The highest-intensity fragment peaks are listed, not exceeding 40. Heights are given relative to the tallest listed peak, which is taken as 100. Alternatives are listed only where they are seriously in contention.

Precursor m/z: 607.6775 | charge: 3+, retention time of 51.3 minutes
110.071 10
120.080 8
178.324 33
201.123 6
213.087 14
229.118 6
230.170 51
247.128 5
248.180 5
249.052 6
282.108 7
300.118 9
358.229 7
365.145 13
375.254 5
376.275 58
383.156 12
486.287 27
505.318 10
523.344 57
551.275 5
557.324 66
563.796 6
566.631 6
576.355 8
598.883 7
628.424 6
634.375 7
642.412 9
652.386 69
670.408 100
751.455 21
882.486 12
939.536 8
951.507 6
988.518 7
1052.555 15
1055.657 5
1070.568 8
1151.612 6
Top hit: [TMT6plex]-QQAIPDSTVEFK[TMT6plex]
P(correct): 99%
Elemental formula: C76[13C]8H135N17[15N]2O25; Theoretical neutral mass: 1820.0086 Da; Mass error: +1.2 ppm; Explained intensity: 79%; Protein: Titin (Ttn, A2ASS6); Position in protein: 6227-6238; Species: Mus musculus; Precursor neutral mass: 1820.011 Da
Assignments: 120.080 is imm(F), 201.123 is internal TV, 213.087 is internal PD, 229.118 is internal VE, 230.170 is cleaved tag, 282.108 is internal PDS-H2O, 300.118 is internal PDS, 358.229 is b1, 376.275 is y1, 486.287 is b2, 523.344 is y2, 557.324 is b3, 634.375 is y3-H2O, 642.412 is a4, 652.386 is y3, 670.408 is b4, 751.455 is y4, 882.486 is b6, 939.536 is y6, 951.507 is b7-H2O, 1052.555 is b8-H2O, 1070.568 is b8, 1151.612 is y8

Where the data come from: The sample was obtained from Mus musculus. The study asks how the natural compound Corylin delays aging in mice, using proteome, phosphoproteome and lysine acetylome profiling of quadriceps, kidney and liver from male and female mice. Young, aged, and aged Corylin-treated mice are compared, with samples multiplexed by TMT 10-plex labeling alongside a pooled reference channel. These runs are the phosphoproteome part. Recorded for this sample: strain: C57BL/6J; material: quadriceps muscle; extract: TiO2 phosphopeptide enrichment (acetyl-lysine flow-through); sex: male; mixed groups: young, aged, aged + Corylin, pooled reference. For digestion, trypsin was used. The measurements were made on Orbitrap Fusion Lumos.